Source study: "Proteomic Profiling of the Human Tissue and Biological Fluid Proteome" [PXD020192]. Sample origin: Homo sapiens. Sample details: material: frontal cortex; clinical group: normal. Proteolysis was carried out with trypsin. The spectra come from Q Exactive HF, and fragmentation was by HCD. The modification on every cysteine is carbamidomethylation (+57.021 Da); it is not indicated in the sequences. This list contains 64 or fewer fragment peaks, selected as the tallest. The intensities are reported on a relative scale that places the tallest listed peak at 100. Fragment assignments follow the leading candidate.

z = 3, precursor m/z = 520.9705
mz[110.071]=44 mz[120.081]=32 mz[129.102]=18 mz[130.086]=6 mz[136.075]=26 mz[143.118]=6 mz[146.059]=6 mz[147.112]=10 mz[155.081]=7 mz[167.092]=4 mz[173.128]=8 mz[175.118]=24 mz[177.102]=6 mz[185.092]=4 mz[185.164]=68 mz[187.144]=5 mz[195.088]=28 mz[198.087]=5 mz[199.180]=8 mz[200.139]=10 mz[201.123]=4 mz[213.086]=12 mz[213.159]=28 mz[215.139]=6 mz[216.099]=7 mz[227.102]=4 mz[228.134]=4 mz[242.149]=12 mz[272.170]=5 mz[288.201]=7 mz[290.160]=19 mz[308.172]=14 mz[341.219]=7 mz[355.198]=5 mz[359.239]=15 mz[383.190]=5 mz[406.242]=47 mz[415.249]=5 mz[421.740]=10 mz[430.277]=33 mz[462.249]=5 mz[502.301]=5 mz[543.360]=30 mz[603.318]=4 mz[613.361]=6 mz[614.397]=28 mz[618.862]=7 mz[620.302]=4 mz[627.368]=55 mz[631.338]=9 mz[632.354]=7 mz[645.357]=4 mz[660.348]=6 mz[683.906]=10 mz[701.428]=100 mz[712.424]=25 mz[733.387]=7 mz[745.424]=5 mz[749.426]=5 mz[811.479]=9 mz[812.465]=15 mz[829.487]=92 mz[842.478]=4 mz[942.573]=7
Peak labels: 175.118 y1, 272.170 y2, 627.368 y12++, 683.906 y13++, 712.424 y14++, 195.088 b2, 308.172 b3, 462.249 b5, 632.354 b7, 745.424 b8, 618.862 y12-NH3++, 290.160 b3-H2O, 167.092 a2, 228.134 int GIG, 110.071 Imm-H
First choice: HGLPGIGLSTSLRPR
Assignment confidence: firm, 99%
Not ruled out: n/a
Modified residues: none
Mass error: +0.0 ppm
Intensity explained: 25%
Protein: Ryanodine receptor 2 (RYR2, Q92736)
Location: 1746-1760
Species: Homo sapiens
Neutral mass: 1559.890 Da
Order not shown by the fragments: P4-G5, I6-G7, S9-R13
Apparently also in the isolation window: VLQSALAAIR, charge 2, m/z 521.32; its peaks: 213.159 b2, 288.201 y2, 341.219 b3, 359.239 y3, 430.277 y4, 543.360 y5, 614.397 y6, 701.428 y7, 829.487 y8, 942.573 y9